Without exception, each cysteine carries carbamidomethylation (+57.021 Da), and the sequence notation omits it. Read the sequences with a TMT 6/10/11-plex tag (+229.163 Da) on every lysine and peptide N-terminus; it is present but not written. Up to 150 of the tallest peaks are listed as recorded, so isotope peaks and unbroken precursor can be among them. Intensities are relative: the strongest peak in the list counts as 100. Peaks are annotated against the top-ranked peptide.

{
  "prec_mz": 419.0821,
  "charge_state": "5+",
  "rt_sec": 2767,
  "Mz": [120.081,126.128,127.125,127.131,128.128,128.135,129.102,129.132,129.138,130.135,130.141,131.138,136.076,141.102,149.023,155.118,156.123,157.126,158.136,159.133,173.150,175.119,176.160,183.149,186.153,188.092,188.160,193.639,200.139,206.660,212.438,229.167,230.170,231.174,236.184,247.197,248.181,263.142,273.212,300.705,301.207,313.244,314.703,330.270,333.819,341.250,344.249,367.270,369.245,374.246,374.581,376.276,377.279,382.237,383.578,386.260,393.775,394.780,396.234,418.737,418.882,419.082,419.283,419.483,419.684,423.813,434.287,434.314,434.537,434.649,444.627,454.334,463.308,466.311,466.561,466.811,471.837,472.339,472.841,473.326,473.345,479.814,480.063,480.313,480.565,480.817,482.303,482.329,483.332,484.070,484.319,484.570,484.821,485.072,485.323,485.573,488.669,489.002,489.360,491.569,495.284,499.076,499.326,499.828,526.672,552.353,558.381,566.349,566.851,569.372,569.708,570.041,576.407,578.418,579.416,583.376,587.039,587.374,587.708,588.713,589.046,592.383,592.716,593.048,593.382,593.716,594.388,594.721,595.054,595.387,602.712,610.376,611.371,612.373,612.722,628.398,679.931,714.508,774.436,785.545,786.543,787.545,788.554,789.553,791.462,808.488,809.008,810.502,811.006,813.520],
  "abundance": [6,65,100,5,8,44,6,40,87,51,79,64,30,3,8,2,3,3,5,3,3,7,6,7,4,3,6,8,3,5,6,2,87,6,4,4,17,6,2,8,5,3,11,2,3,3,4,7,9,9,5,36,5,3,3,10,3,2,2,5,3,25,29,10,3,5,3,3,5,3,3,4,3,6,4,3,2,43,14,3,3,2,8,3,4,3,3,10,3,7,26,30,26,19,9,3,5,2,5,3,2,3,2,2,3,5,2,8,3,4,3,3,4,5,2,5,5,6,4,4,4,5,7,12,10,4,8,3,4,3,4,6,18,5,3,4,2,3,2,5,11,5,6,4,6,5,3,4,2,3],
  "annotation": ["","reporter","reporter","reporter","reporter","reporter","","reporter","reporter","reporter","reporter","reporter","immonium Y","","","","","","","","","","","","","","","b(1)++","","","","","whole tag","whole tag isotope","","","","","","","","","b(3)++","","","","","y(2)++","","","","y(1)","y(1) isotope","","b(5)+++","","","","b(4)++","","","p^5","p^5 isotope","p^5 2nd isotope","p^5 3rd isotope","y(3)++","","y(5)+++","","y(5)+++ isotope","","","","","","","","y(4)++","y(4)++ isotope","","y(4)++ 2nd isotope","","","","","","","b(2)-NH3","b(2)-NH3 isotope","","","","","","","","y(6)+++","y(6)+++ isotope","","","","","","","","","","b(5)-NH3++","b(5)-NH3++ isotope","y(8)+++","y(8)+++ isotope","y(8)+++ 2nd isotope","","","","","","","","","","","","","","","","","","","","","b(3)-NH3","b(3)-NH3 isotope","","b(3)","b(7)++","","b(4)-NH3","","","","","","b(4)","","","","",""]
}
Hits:
1. RLEYKPIKK | 99%
Modifications: only the fixed ones
Precursor error: -0.5 ppm
Bond coverage: 7 of 8
Observed mass: 2090.374 Da

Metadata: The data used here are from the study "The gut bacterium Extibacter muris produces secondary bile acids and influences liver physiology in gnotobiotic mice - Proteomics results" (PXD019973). In terms of species, the sample is from Mus musculus. Experimental condition: material: liver. Protein cleavage by trypsin. The experiment used Q Exactive HF as its mass spectrometer.